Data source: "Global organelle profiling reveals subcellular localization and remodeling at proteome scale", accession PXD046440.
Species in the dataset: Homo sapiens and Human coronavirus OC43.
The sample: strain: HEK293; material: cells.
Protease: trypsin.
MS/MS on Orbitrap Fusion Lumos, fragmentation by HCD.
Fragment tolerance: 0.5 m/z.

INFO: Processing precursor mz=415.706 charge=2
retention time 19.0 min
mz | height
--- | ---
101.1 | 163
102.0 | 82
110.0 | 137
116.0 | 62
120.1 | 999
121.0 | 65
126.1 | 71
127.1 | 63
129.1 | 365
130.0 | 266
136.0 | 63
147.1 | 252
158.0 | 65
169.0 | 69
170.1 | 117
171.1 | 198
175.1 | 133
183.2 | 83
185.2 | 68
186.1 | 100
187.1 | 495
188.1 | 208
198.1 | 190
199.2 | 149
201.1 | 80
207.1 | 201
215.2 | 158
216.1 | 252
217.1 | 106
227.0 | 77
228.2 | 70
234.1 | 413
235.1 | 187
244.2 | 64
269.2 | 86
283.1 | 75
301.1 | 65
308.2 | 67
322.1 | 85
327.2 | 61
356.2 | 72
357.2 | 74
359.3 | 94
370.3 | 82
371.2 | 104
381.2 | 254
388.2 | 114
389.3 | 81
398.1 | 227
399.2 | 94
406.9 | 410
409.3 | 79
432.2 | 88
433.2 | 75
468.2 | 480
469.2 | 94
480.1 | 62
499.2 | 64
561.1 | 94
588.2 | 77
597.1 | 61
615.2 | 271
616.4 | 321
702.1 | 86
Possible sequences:
1) QSFSFSK, 99%
Explained intensity: 43%
Bonds covered: 5 of 6
Protein's organism: Homo sapiens
Peak labels: 101.1 = a1; 120.1 = imm F; 129.1 = y1-H2O; 147.1 = y1; 198.1 = b2-H2O; 216.1 = b2 or y2-H2O; 234.1 = y2; 308.2 = y5²⁺; 381.2 = y3; 406.9 = precursor-H2O²⁺; 432.2 = b4-H2O; 468.2 = y4; 469.2 = y4 iso1; 615.2 = y5